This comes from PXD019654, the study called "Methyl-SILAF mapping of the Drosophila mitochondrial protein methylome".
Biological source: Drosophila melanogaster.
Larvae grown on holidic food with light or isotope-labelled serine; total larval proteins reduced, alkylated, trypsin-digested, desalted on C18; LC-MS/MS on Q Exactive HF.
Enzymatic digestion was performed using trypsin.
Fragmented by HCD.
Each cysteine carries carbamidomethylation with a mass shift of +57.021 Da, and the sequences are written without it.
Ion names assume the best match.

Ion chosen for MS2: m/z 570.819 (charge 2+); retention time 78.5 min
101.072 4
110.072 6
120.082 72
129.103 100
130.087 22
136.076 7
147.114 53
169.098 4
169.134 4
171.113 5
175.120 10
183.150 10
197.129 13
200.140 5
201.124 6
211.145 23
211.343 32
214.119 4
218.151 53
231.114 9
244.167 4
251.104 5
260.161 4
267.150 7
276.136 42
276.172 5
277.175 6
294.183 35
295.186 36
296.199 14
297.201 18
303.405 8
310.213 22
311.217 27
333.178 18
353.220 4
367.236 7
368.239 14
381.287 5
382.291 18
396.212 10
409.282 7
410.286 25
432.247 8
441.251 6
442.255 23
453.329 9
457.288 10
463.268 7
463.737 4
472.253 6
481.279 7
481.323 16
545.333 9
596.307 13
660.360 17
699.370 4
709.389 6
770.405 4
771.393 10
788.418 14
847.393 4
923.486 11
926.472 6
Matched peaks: 101.072: immonium Q; 129.103: y1-H2O; 130.087: y1-NH3; 147.114: y1; 197.129: a2; 200.140: y2-H2O; 201.124: y2-NH3; 218.151: y2; 333.178: y3; 353.220: b3; 432.247: y4; 463.268: b4-H2O; 481.279: b4; 545.333: y5; 596.307: b5; 660.360: y6; 709.389: b6; 770.405: y7-H2O; 771.393: y7-NH3; 788.418: y7; 923.486: b8
First choice: (-17.03)-QLKQDLVDAK (0.99)
Monoisotopic mass: 1139.6186 Da; Cleavages seen: 7 of 9; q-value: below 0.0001; Source protein: Mitochondrial transcription factor A, isoform B (TFAM, Q86BR8); Position in protein: 159-168; Residues whose order the peaks leave open: Q1-K3